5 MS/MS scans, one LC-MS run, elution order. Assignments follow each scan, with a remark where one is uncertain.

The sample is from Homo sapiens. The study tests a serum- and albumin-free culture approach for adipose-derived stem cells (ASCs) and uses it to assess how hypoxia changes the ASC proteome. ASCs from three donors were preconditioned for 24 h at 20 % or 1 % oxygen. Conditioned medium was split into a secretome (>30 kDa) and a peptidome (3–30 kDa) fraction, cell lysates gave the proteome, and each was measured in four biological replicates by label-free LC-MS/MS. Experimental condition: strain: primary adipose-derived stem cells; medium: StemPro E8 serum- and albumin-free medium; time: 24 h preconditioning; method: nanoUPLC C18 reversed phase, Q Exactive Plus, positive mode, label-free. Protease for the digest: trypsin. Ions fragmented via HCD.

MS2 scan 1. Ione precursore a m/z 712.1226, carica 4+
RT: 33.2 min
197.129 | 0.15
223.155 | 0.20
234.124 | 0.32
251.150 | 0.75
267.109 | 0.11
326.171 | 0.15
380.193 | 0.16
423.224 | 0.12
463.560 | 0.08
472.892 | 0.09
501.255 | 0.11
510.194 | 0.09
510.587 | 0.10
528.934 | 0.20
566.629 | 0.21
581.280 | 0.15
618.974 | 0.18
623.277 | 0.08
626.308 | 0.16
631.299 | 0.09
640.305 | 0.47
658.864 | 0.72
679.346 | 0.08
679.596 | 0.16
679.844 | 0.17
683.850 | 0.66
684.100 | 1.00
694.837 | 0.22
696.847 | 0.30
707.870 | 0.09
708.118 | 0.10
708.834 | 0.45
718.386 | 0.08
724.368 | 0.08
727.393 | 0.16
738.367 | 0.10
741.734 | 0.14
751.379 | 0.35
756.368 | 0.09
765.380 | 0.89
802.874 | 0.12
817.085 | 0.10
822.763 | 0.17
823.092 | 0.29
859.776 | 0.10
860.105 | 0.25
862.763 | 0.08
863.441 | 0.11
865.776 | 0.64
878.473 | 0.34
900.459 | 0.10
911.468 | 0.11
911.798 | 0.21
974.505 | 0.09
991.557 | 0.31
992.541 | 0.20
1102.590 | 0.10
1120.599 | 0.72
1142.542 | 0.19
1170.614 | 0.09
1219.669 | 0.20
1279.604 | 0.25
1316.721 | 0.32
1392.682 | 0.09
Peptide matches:
- IHENEKRLEAGDHPVELLARDFEK, probability 99%
Fragment annotation: 684.100 y(23) 4+ isotope | 251.150 b(2) | 658.864 y(11) 2+ | 1120.599 y(9) | 683.850 y(23) 4+ | 865.776 y(22) 3+ | 751.379 b(6) | 878.473 y(7) | 1316.721 y(11) | 991.557 y(8) | 696.847 b(12) 2+ | 823.092 y(21) 3+ isotope | 911.798 y(23) 3+ isotope | 223.155 a(2) | 1219.669 y(10) | 618.974 b(16) 3+ | 822.763 y(21) 3+ | 727.393 y(12) 2+ | 380.193 b(3) | 197.129 internal PV | 326.171 internal PVE | 741.734 y(19) 3+ | 423.224 y(3) | 863.441 b(15) 2+ | 911.468 y(23) 3+ | 267.109 internal HE | 900.459 b(23) 3+ | 708.118 prec-NH3 4+ isotope | 1102.590 y(9)-H2O | 510.587 b(13) 3+ | 707.870 prec-NH3 4+ | 1392.682 b(12) | 756.368 b(13)-H2O 2+ | 510.194 internal HENE | 623.277 b(5) | 718.386 y(12)-H2O 2+

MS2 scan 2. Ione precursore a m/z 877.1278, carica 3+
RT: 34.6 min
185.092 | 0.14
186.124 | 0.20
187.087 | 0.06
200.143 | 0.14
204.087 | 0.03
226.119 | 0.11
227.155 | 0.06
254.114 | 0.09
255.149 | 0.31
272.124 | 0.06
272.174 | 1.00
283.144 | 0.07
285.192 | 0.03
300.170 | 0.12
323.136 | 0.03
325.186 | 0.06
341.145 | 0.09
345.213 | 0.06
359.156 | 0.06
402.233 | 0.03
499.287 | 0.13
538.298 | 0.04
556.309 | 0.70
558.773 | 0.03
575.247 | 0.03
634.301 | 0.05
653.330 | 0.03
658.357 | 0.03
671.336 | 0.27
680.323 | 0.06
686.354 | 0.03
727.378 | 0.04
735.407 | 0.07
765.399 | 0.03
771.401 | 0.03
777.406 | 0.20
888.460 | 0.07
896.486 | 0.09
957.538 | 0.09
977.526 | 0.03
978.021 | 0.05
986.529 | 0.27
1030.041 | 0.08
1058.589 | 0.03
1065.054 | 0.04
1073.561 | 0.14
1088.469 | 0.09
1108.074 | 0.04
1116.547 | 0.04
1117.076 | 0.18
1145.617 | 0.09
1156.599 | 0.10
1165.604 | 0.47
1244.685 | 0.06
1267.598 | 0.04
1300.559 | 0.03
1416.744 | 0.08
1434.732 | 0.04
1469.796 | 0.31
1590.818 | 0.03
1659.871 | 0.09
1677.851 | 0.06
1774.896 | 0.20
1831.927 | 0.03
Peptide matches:
- WLPSSSPVTGYRVTTTPKN(deam)GPGPTK, probability 99%
Fragment annotation: 272.174 a(2) | 556.309 y(6) | 1165.604 y(23) 2+ | 671.336 y(7) | 986.529 y(19) 2+ | 777.406 y(23) 3+ | 1117.076 y(22) 2+ | 1073.561 y(21) 2+ | 185.092 internal PS | 499.287 y(5) | 300.170 b(2) | 1156.599 y(23)-H2O 2+ | 896.486 y(9) | 254.114 internal PSS-H2O | 1030.041 y(20) 2+ | 888.460 y(17) 2+ | 359.156 internal PSSS | 345.213 y(3) | 272.124 internal PSS | 978.021 y(19)-NH3 2+ | 1108.074 y(22)-H2O 2+ | 1065.054 y(21)-NH3 2+ | 538.298 y(6)-H2O | 977.526 y(19)-H2O 2+ | 653.330 y(7)-H2O | 402.233 y(4)

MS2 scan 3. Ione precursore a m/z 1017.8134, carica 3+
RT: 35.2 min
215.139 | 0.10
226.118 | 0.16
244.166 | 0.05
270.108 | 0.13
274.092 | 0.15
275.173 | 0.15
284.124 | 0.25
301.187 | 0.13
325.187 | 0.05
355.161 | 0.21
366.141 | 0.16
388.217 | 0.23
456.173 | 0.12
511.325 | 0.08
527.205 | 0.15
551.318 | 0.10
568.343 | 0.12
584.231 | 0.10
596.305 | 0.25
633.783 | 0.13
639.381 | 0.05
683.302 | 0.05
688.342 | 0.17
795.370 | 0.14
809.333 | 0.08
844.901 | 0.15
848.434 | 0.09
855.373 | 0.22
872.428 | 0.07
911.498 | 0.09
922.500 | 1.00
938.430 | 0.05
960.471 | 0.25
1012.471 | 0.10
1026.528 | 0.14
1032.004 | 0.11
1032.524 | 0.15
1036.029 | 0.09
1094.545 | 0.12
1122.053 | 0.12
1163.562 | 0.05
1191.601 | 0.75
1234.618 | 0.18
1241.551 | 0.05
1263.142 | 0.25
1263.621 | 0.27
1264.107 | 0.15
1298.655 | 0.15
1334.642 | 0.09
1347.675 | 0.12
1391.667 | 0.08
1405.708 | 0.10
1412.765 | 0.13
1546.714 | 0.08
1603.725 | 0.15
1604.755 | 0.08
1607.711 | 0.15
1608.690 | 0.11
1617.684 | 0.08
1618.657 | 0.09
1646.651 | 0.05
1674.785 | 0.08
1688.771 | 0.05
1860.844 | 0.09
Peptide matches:
- GDPGEAGPQGDQGREGPVGVPGDPGEAGPIGPK, probability 90%
Fragment annotation: 922.500 y(10) | 1191.601 y(13) | 960.471 y(31) 3+ | 596.305 y(13) 2+ | 284.124 internal PGE | 355.161 internal PGEA | 1234.618 y(26) 2+ | 226.118 internal PQ | 527.205 b(6) | 1298.655 y(28) 2+ | 270.108 b(3) | 301.187 y(3) | 1094.545 y(12) | 456.173 b(5) | 1347.675 y(15) | 568.343 y(6) | 1122.053 y(24) 2+ | 551.318 y(6)-NH3 | 584.231 b(7) | 1860.844 b(20) | 1036.029 y(22) 2+ | 511.325 y(5) | 1391.667 y(30) 2+ | 809.333 b(9) | 639.381 y(7) | 325.187 internal GPIG | 244.166 y(2)

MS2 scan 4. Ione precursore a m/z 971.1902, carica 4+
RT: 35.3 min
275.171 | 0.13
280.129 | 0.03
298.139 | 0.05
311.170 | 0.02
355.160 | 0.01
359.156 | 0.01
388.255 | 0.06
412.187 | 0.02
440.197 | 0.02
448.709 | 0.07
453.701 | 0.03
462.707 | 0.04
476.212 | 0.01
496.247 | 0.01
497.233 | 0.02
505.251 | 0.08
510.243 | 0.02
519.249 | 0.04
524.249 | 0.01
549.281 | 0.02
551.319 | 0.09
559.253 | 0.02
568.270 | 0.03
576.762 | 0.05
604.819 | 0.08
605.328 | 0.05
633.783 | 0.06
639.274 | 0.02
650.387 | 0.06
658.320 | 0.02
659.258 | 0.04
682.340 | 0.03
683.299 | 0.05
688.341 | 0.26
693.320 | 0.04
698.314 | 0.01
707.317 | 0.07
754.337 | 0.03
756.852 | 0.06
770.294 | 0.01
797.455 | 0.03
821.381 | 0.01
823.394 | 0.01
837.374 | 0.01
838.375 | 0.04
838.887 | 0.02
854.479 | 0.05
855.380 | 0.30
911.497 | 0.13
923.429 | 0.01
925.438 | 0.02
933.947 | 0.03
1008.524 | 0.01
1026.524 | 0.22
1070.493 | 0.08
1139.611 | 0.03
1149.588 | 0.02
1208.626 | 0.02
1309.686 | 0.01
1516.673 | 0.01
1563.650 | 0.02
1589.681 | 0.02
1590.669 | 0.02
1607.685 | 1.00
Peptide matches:
- IEC(cam)VSAETTEDC(cam)IAKIMNGEADAM(ox)SLDGGFVYIAGK, probability 45%
- IEC(cam)VSAETTEDC(cam)IAKIM(ox)NGEADAMSLDGGFVYIAGK, probability 45%
Fragment annotation under the best match: 1607.685 b(30)-H2O 2+ | 1026.524 y(10) | 275.171 y(3) | 911.497 y(9) | 551.319 y(5) | 604.819 y(12)-H2O 2+ | 505.251 y(10)-NH3 2+ | 388.255 y(4) | 650.387 y(6) | 854.479 y(8) | 797.455 y(7) | 1139.611 y(11) | 1208.626 y(12)-H2O | 1309.686 y(13)-CH4SO | 1008.524 y(10)-H2O

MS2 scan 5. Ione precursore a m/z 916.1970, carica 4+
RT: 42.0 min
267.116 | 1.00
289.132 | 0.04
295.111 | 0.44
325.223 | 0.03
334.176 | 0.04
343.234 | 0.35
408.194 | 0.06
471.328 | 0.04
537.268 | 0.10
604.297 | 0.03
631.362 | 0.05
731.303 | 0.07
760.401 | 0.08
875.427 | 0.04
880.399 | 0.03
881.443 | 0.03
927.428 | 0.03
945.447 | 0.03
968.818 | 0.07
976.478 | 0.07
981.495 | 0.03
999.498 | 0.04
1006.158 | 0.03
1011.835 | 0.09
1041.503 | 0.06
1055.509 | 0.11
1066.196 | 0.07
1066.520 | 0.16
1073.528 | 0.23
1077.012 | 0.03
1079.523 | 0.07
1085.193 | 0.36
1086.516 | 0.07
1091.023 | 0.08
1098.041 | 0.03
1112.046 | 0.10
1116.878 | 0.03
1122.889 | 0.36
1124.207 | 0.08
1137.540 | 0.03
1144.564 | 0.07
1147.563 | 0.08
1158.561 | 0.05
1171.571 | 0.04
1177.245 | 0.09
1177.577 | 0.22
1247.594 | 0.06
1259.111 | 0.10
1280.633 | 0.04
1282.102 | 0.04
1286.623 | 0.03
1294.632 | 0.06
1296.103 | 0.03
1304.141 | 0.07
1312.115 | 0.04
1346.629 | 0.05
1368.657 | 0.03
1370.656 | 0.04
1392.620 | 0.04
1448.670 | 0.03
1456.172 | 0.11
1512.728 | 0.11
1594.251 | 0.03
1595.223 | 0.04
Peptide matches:
- MYLGYEYVTAIRNLREGTC(cam)PEAPTDEC(cam)KPVK isolated at M+1, probability 85%
- MYLGYEYVTAIRN(deam)LREGTC(cam)PEAPTDEC(cam)KPVK, probability 5%
Fragment annotation under the best match: 267.116 a(2) | 295.111 b(2) | 1085.193 y(28) 3+ | 1122.889 y(29) 3+ | 343.234 y(3) | 1073.528 y(9) | 1177.577 y(30) 3+ isotope | 1055.509 y(9)-H2O | 537.268 y(9) 2+ | 1259.111 b(21) 2+ | 1177.245 y(30) 3+ | 1011.835 y(26) 3+ | 760.401 y(6) | 976.478 y(8) | 731.303 internal PTDEC(cam)K | 1144.564 y(10) | 1066.196 y(27) 3+ | 968.818 y(25) 3+ | 408.194 b(3) | 1294.632 b(22) 2+ | 631.362 y(5) | 875.427 y(7) | 334.176 internal YLG | 289.132 internal C(cam)K | 1370.656 y(12) | 471.328 y(4) | 1286.623 b(11)-H2O | 325.223 y(3)-H2O | 1137.540 b(19)-NH3 2+ | 881.443 y(23) 3+